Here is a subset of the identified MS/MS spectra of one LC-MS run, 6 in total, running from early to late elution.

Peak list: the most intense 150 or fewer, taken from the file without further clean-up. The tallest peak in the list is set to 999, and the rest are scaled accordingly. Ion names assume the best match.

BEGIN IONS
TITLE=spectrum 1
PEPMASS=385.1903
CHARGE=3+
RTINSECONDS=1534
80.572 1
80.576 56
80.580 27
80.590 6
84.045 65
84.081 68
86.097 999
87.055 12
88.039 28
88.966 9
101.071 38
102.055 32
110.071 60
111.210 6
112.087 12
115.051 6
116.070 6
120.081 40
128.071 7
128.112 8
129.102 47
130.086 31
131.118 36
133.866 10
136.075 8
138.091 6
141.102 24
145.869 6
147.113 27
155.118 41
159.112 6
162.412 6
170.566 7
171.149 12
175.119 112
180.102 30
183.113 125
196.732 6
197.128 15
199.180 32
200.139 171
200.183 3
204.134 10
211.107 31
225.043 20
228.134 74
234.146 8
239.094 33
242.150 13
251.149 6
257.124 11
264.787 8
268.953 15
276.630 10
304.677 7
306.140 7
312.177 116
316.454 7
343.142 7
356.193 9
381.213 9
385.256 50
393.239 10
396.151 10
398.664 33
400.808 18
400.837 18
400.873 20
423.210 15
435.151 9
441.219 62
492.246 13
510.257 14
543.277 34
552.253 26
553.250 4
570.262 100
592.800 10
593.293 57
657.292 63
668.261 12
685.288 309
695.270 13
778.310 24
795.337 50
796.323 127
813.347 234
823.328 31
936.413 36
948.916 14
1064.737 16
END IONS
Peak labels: 84.05 E-18 immonium; 86.10 L/I immonium; 87.06 N immonium; 88.04 D immonium; 101.07 Q immonium; 102.06 E immonium; 110.07 H immonium; 112.09 R-17 immonium; 175.12 y1; 200.14 a2; 211.11 b2-17; 228.13 b2; 242.15 internal-LQ; 276.63 y4-18^2; 312.18 y2; 356.19 internal-NLQ; 396.15 internal-EEH; 398.66 y6-17^2; 423.21 y3-18; 441.22 y3; 552.25 y4-18; 570.26 y4; 668.26 y5-17; 685.29 y5; 795.34 y6-18; 796.32 y6-17; 813.35 y6
Ranked matches: {"INLQDEEHR": 0.99}

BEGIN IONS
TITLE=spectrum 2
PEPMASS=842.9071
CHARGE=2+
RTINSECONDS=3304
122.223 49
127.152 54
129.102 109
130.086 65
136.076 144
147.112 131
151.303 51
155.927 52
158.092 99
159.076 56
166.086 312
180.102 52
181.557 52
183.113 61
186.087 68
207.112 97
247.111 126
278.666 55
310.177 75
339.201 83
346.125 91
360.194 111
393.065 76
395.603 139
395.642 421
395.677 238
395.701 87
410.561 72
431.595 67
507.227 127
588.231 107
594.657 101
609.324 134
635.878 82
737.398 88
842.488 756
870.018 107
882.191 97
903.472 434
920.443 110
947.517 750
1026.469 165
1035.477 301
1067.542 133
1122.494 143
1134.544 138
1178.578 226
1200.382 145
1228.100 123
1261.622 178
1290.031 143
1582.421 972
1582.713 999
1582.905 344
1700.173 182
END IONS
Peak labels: 129.10 y1-18; 130.09 y1-17; 136.08 Y immonium; 147.11 y1; 183.11 b2-64; 247.11 b2; 310.18 y2; 339.20 internal-PQL; 360.19 b3; 507.23 b4; 609.32 y5; 947.52 y8; 1178.58 y10; 1261.62 y11-64
Ranked matches: {"VM[+15.9949]LM[+15.9949]AC[+57.0215]PQLGELYK": 0.99}

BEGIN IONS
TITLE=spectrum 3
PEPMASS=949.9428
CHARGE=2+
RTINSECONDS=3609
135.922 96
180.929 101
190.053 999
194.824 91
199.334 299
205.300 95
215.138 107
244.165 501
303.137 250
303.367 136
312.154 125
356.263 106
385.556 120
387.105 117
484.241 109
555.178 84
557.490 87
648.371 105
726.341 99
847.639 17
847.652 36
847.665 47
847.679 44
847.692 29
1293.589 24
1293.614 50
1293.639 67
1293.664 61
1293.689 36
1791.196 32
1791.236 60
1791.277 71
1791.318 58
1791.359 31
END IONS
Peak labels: 190.05 b1; 244.17 y2; 303.14 b2; 648.37 y5; 1293.64 y11
Ranked matches: {"[+42.0106]-M[+15.9949]IESSSSGWEVFKEPK": 0.90}

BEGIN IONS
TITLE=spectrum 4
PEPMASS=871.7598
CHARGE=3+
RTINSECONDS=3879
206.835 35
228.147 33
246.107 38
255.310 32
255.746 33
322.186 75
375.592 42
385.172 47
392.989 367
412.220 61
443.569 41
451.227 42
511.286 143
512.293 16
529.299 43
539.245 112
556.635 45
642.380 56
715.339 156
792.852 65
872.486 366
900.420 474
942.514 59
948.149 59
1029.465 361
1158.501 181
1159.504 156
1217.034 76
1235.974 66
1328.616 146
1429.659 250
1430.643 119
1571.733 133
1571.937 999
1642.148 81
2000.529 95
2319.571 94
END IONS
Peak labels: 246.11 internal-TGS; 322.19 y2; 385.17 internal-PGTE; 412.22 b5-18; 451.23 y3; 511.29 b6-18; 512.29 b6-18 13C; 529.30 b6; 715.34 y5; 900.42 y7; 1029.47 y8; 1158.50 y9; 1159.50 y9 13C; 1328.62 y11; 1429.66 y12
Ranked matches: {"ATGSLVPGTEATVTGIEEGQTYEFR": 0.90}

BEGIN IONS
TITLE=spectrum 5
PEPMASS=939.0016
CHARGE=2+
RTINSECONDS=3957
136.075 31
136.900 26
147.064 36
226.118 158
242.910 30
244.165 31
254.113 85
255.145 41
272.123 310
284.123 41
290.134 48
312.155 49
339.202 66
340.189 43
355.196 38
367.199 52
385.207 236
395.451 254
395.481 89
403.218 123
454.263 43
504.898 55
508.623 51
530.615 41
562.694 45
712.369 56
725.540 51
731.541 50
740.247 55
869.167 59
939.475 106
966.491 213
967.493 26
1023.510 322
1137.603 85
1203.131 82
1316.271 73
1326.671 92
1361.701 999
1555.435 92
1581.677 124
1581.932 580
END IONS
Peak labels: 226.12 internal-PQ; 255.15 y2; 272.12 b3-18; 290.13 b3; 339.20 internal-LPQ; 340.19 internal-PEI; 355.20 internal-LGPS; 385.21 b4-18; 403.22 b4; 966.49 y9; 967.49 y9 13C; 1023.51 y10; 1361.70 y13
Ranked matches: {"STTLLPQLGPSTSPEIHV": 0.90}

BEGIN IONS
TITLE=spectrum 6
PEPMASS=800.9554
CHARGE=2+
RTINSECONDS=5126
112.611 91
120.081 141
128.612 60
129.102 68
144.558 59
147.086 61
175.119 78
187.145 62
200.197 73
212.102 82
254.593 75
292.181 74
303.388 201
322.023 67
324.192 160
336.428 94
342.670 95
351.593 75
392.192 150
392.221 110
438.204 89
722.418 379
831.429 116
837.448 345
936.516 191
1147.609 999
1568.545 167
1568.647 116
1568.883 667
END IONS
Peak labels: 175.12 y1; 212.10 internal-PN; 324.19 b3-17; 722.42 y6; 837.45 y7; 936.52 y8; 1147.61 y10
Ranked matches: {"QLVLPNVDYGIITR": 0.90}

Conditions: The sample analysed here came from Schistosoma mansoni. Digestion protease: trypsin. The experiment used Q Exactive HF as its mass spectrometer.